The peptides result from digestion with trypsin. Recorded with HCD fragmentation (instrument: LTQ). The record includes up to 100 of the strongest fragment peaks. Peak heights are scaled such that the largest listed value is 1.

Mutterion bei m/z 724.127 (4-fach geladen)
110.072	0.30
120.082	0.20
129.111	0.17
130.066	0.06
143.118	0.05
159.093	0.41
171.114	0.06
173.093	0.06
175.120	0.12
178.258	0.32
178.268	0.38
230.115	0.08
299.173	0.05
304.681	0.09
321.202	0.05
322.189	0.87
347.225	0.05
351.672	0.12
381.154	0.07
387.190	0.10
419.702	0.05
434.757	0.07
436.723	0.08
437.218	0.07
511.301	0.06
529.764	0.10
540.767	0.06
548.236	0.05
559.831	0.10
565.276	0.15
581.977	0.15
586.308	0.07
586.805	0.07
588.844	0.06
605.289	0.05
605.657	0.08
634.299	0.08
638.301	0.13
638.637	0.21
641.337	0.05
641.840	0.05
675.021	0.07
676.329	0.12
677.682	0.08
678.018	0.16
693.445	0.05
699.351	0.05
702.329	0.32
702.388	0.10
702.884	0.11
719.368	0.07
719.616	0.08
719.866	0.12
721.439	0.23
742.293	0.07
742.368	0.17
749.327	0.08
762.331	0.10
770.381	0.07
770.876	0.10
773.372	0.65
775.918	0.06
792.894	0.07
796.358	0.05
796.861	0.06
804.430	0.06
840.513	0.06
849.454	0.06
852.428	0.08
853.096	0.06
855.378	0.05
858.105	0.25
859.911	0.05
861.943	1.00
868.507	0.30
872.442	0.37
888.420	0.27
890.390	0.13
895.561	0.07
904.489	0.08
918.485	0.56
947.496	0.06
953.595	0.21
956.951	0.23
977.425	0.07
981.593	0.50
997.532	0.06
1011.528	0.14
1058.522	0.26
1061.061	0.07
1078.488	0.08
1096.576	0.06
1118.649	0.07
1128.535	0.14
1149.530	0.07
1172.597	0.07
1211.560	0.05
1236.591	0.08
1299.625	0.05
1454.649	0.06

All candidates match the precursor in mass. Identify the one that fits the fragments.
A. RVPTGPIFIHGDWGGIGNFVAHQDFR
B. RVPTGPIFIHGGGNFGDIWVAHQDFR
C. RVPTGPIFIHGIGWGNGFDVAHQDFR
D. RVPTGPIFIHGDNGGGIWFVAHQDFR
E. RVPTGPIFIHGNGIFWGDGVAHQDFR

Option B: RVPTGPIFIHGGGNFGDIWVAHQDFR.

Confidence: 99%
Marked peaks:
| m/z | ion |
|---|---|
| 110.07 | immonium H |
| 120.08 | immonium F |
| 143.12 | internal VA-CO |
| 159.09 | immonium W |
| 171.11 | internal VA |
| 175.12 | y1 |
| 304.68 | b6++ |
| 322.19 | y2 |
| 351.67 | y5++ |
| 381.15 | internal HQD |
| 387.19 | y6++ |
| 434.76 | b8++ |
| 436.72 | y7++ |
| 437.22 | y3 |
| 511.30 | b5 |
| 529.76 | y8++ |
| 559.83 | b10++ |
| 565.28 | y4 |
| 586.31 | y9++ |
| 586.81 | y9++ M+1 |
| 638.30 | y17+++ |
| 638.64 | y17+++ M+1 |
| 693.45 | a7 |
| 702.33 | y5 |
| 702.39 | b14++ |
| 702.88 | b14++ M+1 |
| 719.62 | parent-H2O++++ |
| 719.87 | parent-NH3++++ |
| 721.44 | b7 |
| 773.37 | y6 |
| 775.92 | b15++ |
| 804.43 | b16++ |
| 840.51 | a8 |
| 858.11 | b24+++ |
| 859.91 | y15++ |
| 861.94 | b17++ |
| 868.51 | b8 |
| 872.44 | y7 |
| 888.42 | y16++ |
| 918.49 | b18++ |
| 953.60 | a9 |
| 956.95 | y17++ |
| 981.59 | b9 |
| 1011.53 | b19++ |
| 1058.52 | y8 |
| 1061.06 | b20++ |
| 1096.58 | b21++ |
| 1118.65 | b10 |